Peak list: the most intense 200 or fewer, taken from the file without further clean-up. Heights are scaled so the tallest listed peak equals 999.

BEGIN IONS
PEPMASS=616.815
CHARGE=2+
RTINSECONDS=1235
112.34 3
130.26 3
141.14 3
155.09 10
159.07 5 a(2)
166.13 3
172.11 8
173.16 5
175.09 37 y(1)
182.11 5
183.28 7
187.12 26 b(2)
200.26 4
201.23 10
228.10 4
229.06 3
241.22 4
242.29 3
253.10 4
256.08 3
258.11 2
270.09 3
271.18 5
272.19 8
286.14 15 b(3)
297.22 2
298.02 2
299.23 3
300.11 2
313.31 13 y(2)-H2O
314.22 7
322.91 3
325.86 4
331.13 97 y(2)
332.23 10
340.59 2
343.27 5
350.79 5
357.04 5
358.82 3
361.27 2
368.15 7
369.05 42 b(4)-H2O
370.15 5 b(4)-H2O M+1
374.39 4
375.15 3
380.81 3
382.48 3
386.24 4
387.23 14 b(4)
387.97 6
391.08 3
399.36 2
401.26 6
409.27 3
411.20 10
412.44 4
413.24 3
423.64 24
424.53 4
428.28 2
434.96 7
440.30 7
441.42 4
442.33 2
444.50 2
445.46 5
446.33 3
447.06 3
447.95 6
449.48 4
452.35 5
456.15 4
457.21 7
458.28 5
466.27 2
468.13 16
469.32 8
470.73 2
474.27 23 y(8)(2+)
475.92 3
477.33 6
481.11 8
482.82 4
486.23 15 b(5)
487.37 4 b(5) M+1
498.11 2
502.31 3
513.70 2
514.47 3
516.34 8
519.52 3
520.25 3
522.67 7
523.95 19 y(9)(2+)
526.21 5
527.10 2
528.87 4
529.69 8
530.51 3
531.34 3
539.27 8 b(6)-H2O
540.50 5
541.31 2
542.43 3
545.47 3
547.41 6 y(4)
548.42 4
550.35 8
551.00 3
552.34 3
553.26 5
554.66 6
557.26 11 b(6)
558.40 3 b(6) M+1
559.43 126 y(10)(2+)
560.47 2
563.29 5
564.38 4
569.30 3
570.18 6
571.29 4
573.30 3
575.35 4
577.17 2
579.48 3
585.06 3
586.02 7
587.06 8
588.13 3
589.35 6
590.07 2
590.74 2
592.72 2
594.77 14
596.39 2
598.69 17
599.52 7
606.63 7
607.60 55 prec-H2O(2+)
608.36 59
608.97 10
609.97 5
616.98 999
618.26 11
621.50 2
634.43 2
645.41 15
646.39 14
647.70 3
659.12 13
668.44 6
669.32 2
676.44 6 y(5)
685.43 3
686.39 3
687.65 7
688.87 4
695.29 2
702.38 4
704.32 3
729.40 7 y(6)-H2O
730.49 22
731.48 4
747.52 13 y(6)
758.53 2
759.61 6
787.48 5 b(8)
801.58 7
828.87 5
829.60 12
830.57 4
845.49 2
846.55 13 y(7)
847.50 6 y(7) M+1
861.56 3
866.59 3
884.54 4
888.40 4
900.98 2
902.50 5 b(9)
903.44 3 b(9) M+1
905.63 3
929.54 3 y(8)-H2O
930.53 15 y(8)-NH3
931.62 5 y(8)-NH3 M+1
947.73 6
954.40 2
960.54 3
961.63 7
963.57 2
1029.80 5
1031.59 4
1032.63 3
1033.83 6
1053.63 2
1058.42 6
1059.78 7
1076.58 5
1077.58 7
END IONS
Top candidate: DAVTVAETDRR
ID confidence: firm, 99%
Elemental formula: C49H85N17O20 | Theoretical neutral mass: 1231.6157 Da | Intensity explained: 24% | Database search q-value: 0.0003 | Precursor neutral mass: 1231.615 Da

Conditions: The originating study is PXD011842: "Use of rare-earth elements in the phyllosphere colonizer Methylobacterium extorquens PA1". This sample is of Methylorubrum extorquens PA1 origin. Cleaved with trypsin. Note that the data were acquired on Orbitrap Fusion with HCD fragmentation. MS2 resolution: low (0.5 m/z tolerance).